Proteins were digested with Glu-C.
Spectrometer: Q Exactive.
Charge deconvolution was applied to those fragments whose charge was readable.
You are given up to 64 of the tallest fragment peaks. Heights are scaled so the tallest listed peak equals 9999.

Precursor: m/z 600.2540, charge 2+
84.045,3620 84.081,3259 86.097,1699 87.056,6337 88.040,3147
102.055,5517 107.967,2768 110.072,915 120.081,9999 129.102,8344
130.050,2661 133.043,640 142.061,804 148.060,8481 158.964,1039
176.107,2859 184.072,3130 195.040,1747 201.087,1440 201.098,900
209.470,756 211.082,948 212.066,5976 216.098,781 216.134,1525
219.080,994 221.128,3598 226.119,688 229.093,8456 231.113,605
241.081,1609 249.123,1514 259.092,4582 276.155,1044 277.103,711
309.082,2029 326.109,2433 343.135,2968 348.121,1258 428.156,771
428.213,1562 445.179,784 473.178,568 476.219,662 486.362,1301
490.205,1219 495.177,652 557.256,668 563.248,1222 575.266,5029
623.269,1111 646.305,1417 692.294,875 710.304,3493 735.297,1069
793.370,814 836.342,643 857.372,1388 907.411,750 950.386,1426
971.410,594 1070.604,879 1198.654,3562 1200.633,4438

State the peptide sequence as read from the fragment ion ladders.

The uncharged mass of the precursor at m/z 600.2540 (2+) is 1198.493 Da.

y series, read from the C-terminus, beginning at water plus a proton (19.018):
y1 148.060: +129.042 = E
y2 277.103: +129.043 = E
y4 495.177: +218.074 = tentatively A + M(+15.99), or M + S, order unknown
y5 623.269: +128.092 = K
y6 710.304: +87.035 = S
y7 857.372: +147.068 = F
y8 971.410: +114.038 = N
MH+ exceeds the last y ion by 228.09, corresponding to tentatively M + P, or N + N, order unknown

The b series is read from the N-terminus and starts from a proton (1.007):
b2 229.093: +228.086 = tentatively M + P, or N + N, order unknown
b3 343.135: +114.042 = N
b4 490.205: +147.070 = F

These steps get as far as <gap 228.086>NFSK<gap 218.074>EE, leaving the gaps open.

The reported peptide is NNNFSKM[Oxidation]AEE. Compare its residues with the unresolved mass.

Gap 228.086 -> NN (228.086)
Gap 218.074 -> M[Oxidation]A (218.073)
Peptide mass: 1198.492 Da (calculated).

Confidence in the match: 0.99
Peak annotations: {"immonium E-18": 84.045, "immonium K-17": 84.081, "a1": 87.056, "immonium E": 102.055, "immonium F": 120.081, "y1-18": 130.050, "y1": 148.060, "internal AE": 201.087, "a2": 201.098, "b2-18": 211.082, "b2-17": 212.066, "internal SK": 216.134, "internal M[Oxidation]A": 219.080, "b2": 229.093, "y2-18": 259.092, "y2": 277.103, "b3-17": 326.109, "b3": 343.135, "internal M[Oxidation]AE": 348.121, "b4-17": 473.178, "internal KM[Oxidation]AE": 476.219, "b4": 490.205, "y4": 495.177, "y5": 623.269, "y6-64": 646.305, "y6-18": 692.294, "y6": 710.304, "y7-64": 793.370, "y7": 857.372, "y8-64": 907.411, "y8": 971.410}